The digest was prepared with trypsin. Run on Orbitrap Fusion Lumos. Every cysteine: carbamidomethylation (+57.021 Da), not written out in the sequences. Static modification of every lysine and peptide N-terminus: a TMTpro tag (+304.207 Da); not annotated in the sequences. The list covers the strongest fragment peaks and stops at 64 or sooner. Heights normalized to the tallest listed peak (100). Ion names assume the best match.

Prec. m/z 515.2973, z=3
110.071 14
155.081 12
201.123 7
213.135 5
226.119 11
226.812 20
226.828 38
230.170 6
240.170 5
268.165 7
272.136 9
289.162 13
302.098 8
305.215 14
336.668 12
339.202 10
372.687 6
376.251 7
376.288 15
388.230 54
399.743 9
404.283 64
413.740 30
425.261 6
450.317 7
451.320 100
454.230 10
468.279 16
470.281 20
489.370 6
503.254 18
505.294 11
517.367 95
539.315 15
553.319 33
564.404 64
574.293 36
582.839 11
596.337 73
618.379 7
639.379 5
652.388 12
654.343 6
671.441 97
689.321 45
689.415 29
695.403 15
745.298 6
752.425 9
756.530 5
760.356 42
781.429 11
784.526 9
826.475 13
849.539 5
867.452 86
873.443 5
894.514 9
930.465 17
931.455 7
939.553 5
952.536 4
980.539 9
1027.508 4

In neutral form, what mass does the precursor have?
Evaluating 3 × (m/z − 1.00728) gives 1542.870 Da.

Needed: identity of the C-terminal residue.
R, that is, arginine.

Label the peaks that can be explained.
289.162 (y3 +GGR), 388.230 (y4 +V), 503.254 (y5 +D), 574.293 (y6 +A), 689.321 (y7 +D), 760.356 (y8 +A), 873.443 (y9 +L), 930.465 (y10 +G), 1027.508 (y11 +P), 404.283 (b1 +V), 517.367 (b2 +I), 671.441 (b4 +PG), 784.526 (b5 +L), 272.136 (y3-NH3), 376.288 (a1), 489.370 (a2), 756.530 (a5), 268.165 (internal-IPG), 302.098 (internal-DAD), 339.202 (internal-PGLA), 454.230 (internal-PGLAD), 305.215 (tag ion)

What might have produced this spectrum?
{"VIPGLADADVGGR": 0.99}
Looks chimeric with: AELAHLPQLEVGAHLR, 4+, precursor 515.30. Ions: 425.261 (y3), 505.294 (b2), 553.319 (y5), 618.379 (b3), 652.388 (y6), 689.415 (b4), 781.429 (y7), 826.475 (b5), 894.514 (y8), 939.553 (b6)